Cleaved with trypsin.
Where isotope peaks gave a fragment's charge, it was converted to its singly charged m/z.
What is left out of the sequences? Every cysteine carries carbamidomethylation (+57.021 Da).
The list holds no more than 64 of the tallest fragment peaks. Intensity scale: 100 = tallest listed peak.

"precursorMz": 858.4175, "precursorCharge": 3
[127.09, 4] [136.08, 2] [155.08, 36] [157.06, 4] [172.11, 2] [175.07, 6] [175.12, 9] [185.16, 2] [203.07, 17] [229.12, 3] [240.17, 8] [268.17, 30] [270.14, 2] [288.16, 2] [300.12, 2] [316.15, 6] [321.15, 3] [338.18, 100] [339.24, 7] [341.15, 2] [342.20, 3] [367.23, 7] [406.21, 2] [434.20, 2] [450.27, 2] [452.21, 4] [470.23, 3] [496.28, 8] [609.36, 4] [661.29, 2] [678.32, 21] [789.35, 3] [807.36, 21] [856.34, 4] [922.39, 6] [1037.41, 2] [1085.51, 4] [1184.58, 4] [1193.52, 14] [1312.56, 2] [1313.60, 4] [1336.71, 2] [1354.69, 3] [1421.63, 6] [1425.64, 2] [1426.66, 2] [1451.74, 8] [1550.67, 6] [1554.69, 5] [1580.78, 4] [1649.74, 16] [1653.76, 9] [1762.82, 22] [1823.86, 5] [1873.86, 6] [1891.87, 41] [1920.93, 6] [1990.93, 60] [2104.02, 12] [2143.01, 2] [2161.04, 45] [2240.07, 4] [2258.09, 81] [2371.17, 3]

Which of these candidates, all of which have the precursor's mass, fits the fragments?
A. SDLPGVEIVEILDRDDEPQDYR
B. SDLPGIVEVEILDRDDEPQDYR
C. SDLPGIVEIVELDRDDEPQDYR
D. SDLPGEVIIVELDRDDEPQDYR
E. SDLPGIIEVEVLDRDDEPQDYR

C.

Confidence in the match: very high, 99%
Explained peaks: 127.09 [internal-PG-CO], 136.08 [Imm-Y], 155.08 [internal-PG], 175.07 [a2], 175.12 [y1], 203.07 [b2], 229.12 [internal-DL], 268.17 [internal-LPG], 288.16 [a3], 316.15 [b3], 321.15 [y2-NH3], 338.18 [y2], 341.15 [internal-PQD], 342.20 [internal-IVE], 367.23 [internal-PGIV], 452.21 [b5-H2O], 470.23 [b5], 496.28 [internal-PGIVE], 609.36 [internal-PGIVEI], 661.29 [y5-NH3], 678.32 [y5], 789.35 [y6-H2O], 807.36 [y6], 922.39 [y7], 1037.41 [y8], 1193.52 [y9], 1421.63 [y11], 1550.67 [y12], 1649.74 [y13], 1762.82 [y14], 1873.86 [y15-H2O], 1891.87 [y15], 1990.93 [y16], 2104.02 [y17], 2143.01 [y18-H2O], 2161.04 [y18], 2240.07 [y19-H2O], 2258.09 [y19], 2371.17 [y20]